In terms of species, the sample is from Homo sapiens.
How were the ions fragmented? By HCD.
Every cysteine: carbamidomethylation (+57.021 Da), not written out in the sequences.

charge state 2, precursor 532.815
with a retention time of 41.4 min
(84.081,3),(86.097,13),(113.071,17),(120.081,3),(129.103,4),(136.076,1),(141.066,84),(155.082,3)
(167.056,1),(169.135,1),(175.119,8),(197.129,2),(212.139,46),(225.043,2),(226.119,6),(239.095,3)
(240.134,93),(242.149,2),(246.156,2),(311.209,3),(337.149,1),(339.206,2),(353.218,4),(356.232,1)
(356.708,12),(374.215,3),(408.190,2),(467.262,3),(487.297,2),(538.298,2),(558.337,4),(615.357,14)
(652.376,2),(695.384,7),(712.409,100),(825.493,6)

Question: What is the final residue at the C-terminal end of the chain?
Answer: Arginine, i.e. R.

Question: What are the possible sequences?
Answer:
  (carb)-PVLPGALQAR, probability 0.99

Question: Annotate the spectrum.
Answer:
  86.097 Imm-L/I
  113.071 a1
  141.066 b1
  155.082 int. PG
  175.119 y1
  212.139 a2
  226.119 int. PGA
  240.134 b2
  242.149 int. LQ
  246.156 y2
  353.218 b3
  356.708 y7++
  374.215 y3
  467.262 int. PGALQ
  487.297 y4
  538.298 int. PGALQA
  558.337 y5
  615.357 y6
  695.384 y7-NH3
  712.409 y7
  825.493 y8

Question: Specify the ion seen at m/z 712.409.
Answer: The m/z 712.409 peak is y7, meaning the last 7 residues (PGALQAR), charge 1+.